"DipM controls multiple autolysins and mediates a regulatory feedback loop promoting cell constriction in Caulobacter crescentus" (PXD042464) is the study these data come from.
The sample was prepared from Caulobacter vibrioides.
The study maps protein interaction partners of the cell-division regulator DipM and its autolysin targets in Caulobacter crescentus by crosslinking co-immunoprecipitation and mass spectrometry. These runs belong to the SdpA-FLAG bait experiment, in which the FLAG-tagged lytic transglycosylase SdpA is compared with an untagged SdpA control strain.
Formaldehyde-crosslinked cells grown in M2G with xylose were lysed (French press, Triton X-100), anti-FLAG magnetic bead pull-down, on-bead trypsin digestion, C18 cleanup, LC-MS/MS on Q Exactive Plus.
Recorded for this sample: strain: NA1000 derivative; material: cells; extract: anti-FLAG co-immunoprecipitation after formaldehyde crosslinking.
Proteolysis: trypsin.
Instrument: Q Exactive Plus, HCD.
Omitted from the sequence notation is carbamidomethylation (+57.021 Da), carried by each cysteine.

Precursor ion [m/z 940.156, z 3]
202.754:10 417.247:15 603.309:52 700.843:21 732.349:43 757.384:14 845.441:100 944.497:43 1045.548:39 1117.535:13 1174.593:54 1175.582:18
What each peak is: 417.247 = y3 | 603.309 = y5 | 732.349 = y6 | 845.441 = y7 | 944.497 = y8 | 1045.548 = y9 | 1174.593 = y10 | 1117.535 = b11-H2O | 700.843 = b14-H2O++ | 757.384 = b15-H2O++
Interpretation: IGSVDQEHPATPVSLLETVLEADIER
Reliability: fairly confident, 90%
Alternatives: none
Modifications: none; Share of listed intensity explained: 94%; Cleavages seen: 7 of 25; Protein: ABC transporter ATP-binding protein (CCNA_01769, A0A0H3C913); Protein positions: 66-91; Stretches of unproven order: I1-L16, A22-D23, I24-R26